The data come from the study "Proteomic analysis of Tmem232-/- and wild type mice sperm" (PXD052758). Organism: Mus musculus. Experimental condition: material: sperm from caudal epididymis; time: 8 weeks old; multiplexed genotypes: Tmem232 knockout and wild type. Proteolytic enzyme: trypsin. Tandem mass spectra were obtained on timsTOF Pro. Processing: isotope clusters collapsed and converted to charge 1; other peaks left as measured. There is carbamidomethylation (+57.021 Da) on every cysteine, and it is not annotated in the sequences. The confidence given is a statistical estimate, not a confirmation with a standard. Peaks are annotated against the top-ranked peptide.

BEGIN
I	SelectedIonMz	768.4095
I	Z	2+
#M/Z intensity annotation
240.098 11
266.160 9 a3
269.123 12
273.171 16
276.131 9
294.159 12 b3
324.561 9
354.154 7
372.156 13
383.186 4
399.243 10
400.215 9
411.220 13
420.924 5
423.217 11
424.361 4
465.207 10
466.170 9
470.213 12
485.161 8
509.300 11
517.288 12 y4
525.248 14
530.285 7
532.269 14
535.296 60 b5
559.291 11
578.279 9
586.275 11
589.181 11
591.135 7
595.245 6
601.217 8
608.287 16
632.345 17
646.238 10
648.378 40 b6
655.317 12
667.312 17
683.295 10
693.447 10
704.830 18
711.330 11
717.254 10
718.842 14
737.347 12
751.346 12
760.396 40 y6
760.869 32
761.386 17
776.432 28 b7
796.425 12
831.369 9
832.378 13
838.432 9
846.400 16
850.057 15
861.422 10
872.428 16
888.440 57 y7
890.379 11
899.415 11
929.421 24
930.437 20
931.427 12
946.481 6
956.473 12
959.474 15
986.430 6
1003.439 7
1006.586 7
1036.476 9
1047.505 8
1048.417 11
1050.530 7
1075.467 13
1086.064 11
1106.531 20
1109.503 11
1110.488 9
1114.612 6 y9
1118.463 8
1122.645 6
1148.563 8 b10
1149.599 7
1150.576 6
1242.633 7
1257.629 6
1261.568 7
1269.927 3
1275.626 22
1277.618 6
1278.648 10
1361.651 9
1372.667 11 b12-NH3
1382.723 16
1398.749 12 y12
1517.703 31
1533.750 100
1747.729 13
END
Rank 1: HGVQLLQENEQLK, firm, 99%
Modifications: none | Theoretical neutral mass: 1534.8104 Da | Protein: Cilia- and flagella-associated protein 157 (Cfap157, Q0VFX2) | Residues: 246-258 | Species: Mus musculus